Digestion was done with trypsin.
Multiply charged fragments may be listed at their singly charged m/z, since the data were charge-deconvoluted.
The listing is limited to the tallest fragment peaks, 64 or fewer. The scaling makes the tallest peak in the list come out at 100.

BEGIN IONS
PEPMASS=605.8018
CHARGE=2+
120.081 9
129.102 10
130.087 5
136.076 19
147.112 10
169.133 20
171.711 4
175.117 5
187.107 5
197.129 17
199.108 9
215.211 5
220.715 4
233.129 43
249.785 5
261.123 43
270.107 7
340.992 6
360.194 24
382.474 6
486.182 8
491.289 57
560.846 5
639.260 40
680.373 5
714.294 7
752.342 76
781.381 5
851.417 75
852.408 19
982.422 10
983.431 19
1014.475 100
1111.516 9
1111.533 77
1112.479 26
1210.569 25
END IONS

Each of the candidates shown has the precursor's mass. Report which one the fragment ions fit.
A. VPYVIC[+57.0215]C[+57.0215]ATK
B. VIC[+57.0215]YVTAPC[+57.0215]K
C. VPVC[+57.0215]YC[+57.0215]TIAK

VPYVIC[+57.0215]C[+57.0215]ATK, choice A. Totals of matched b and y ions: 8 for A, 2 for B and 4 for C.

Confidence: very strong, 99%
Fragment ions: 1014.475 = y_8, 1111.533 = y_9, 752.342 = y_6, 851.417 = y_7, 233.129 = int PY-CO, 261.123 = int PY, 639.260 = y_5, 360.194 = b_3, 169.133 = a_2, 136.076 = imm(Y), 197.129 = b_2, 129.102 = y_1-H2O, 147.112 = y_1, 130.087 = y_1-NH3